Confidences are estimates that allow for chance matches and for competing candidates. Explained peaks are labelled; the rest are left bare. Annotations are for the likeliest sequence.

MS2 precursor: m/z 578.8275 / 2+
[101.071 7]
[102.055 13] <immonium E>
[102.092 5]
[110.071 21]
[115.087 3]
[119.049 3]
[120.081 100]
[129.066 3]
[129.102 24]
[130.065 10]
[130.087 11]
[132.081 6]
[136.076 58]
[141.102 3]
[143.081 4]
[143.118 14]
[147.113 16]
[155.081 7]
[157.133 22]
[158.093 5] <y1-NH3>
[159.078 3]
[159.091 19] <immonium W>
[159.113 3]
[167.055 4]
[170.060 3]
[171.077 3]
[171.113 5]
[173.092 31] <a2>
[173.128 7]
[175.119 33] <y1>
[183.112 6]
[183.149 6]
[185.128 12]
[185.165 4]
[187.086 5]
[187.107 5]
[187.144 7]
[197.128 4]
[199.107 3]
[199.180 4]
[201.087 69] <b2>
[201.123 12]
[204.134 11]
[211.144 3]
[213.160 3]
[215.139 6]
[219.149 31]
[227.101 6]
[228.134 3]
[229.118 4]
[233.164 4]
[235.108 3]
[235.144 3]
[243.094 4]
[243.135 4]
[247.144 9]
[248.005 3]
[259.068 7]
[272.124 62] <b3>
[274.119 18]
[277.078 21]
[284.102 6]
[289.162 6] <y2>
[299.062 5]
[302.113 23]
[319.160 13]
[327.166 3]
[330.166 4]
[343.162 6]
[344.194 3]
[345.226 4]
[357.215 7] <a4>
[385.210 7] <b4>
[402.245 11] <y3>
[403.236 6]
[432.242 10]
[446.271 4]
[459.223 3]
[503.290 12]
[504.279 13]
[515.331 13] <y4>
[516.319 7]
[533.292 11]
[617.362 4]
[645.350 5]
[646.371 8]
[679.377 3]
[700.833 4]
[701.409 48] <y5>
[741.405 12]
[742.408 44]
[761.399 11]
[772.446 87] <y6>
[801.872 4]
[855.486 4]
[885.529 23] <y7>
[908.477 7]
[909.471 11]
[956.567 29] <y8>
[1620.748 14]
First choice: AEAIAWLLNR - 99%
Formula: C53H85N15O14 | Explained intensity: 36% | Bond coverage: 8 of 9 | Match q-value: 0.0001 | Stretches of unproven order: A1-E2

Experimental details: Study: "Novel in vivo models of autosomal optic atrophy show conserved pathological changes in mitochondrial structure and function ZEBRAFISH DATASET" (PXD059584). This sample is of Danio rerio origin. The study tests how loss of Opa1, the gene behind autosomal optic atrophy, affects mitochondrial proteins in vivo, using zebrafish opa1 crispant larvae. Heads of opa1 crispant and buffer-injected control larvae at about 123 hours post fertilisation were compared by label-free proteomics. The sample: material: larval heads. Digest: trypsin. Recorded on Q Exactive. The software merged each recognised isotope cluster into one peak at charge 1.